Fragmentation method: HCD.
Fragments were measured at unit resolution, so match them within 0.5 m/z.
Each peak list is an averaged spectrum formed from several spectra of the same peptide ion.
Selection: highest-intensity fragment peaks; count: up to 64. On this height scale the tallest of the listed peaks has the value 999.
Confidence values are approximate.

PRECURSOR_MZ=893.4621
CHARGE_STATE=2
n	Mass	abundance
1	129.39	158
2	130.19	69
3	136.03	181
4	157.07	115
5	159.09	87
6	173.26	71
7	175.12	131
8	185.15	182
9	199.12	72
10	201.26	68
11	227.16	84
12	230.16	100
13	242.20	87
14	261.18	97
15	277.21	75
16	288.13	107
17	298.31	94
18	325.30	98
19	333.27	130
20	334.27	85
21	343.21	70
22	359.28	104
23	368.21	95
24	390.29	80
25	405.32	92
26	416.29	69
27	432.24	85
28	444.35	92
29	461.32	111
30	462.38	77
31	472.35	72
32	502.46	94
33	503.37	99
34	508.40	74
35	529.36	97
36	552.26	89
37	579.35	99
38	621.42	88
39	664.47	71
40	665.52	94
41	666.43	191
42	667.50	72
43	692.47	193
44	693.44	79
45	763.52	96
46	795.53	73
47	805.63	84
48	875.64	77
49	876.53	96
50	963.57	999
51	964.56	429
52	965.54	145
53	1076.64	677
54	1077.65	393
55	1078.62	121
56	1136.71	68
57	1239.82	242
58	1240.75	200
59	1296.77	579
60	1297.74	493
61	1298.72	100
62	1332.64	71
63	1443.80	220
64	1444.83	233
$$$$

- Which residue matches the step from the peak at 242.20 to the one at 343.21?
  The gap comes to 101.01. The residue that fits is threonine (T), residue mass 101.05.

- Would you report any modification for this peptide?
  The answer is no.

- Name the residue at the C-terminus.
  That is arginine (R).

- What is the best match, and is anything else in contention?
  LAGTFGYLAPEYAVTGR - very strong

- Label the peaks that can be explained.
  Imm-Y 136.03
a2 or y1-H2O 157.07
y1 175.12
b2 185.15
b3 242.20
b4-H2O 325.30
y3 333.27
b4 343.21
y4 432.24
b5-H2O 472.35
y5 503.37
b6-H2O 529.36
y6 666.43
y6 M+1 667.50
b7-H2O 692.47
y8-NH3 875.64
b9-H2O 876.53
y9 963.57
y9 M+1 964.56
y10 1076.64
y10 M+1 1077.65
y11 1239.82
y11 M+1 1240.75
y12 1296.77
y12 M+1 1297.74
y13 1443.80
y13 M+1 1444.83

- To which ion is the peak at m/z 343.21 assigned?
  m/z 343.21 is due to b4, that is, the first 4 residues (LAGT), charge 1+.

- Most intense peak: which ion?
  Assignment for m/z 963.57: y9, i.e. the last 9 residues (APEYAVTGR), charge 1+.